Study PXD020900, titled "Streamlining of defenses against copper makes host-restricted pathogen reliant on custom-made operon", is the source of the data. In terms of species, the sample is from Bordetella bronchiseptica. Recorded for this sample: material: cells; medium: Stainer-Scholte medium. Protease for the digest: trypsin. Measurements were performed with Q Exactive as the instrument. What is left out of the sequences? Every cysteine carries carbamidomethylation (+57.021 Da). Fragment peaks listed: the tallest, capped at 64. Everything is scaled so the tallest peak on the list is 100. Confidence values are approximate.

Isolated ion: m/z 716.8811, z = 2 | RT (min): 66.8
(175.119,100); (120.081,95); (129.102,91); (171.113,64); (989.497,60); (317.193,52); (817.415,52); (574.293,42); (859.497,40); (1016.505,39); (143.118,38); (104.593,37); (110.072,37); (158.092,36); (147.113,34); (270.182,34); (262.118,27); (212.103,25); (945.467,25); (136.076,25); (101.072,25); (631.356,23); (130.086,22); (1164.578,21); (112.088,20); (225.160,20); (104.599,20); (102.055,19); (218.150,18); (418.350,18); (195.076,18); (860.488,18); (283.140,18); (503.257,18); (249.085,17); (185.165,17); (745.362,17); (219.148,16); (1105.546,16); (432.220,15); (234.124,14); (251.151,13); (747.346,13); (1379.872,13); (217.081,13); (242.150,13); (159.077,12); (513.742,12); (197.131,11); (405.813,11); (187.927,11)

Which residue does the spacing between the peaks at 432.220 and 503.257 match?
Observed difference: 71.037. Matching residue: alanine (A). Residue mass: 71.037.

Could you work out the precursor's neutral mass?
Take the m/z, subtract 1.00728, multiply what remains by 2, and you get 1431.748 Da.

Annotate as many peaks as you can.
  175.119 y(1)
  317.193 y(3)
  432.220 y(4)
  503.257 y(5)
  631.356 y(6)
  817.415 y(8)
  945.467 y(9)
  1016.505 y(10)
  171.113 b(2)
  270.182 b(3)
  158.092 y(1)-NH3
  143.118 a(2)
  101.072 Imm-Q
  102.055 Imm-E
  112.088 Imm-R-NH3
  120.081 Imm-F

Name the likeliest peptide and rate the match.
VAVFAQGEKADAAR
Estimated confidence: 99%

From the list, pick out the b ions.
b2 and b3.

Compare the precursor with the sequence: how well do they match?
Error +0.4 ppm vs. calculated m/z 716.8808.

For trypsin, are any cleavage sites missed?
It contains 1, located after K9.